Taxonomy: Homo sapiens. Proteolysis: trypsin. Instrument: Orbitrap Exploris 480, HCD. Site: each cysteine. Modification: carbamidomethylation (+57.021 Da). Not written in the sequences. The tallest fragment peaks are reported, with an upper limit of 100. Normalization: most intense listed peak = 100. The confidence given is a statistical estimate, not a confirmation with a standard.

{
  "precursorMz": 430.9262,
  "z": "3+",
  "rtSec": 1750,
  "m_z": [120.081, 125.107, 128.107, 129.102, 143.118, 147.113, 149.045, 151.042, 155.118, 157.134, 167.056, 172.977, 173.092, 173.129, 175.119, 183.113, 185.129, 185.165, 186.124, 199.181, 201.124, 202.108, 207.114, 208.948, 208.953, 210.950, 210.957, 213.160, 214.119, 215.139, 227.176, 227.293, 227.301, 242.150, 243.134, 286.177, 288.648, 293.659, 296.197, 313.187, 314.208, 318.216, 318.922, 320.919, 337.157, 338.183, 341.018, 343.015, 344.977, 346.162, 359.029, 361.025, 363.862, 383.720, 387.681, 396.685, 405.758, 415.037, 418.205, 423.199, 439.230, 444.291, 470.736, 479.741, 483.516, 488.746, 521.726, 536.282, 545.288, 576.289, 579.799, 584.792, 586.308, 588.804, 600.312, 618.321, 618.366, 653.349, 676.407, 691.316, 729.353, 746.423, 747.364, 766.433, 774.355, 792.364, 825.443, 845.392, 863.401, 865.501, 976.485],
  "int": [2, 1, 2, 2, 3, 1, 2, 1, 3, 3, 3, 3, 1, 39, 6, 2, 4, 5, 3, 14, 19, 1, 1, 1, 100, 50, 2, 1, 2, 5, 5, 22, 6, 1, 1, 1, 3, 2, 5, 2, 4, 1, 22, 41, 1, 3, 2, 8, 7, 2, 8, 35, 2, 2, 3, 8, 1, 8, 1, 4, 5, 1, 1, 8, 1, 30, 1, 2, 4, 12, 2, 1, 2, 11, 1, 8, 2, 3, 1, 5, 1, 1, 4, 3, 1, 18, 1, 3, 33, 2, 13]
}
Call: LVNVVLGAHNVR
Posterior probability: 90%
PTMs: none
Elemental formula: C57H99N19O15
Theoretical neutral mass: 1289.7568 Da
Matched intensity: 3%
Bond coverage: 5 of 11
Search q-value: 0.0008
From protein: Myeloblastin (PRTN3, P24158)
Taxon: Homo sapiens
Measured neutral mass: 1289.757 Da
Stretches of unproven order: L1-V2, N3-V4, G7-V11
Identified fragments: y1 at 175.119 | y6 at 653.349 | y7 at 766.433 | y7 2+ at 383.720 | y8 at 865.501 | b2 at 213.160 | a2 at 185.165
Further peaks fit a co-eluting peptide: LSIIATDHTYR/3 at m/z 430.57, with b2 at 201.124 | b3 at 314.208 | y2 at 338.183 | y3 at 439.230 | y4 at 576.289 | y5 at 691.316 | y6 at 792.364 | y7 at 863.401 | y8 at 976.485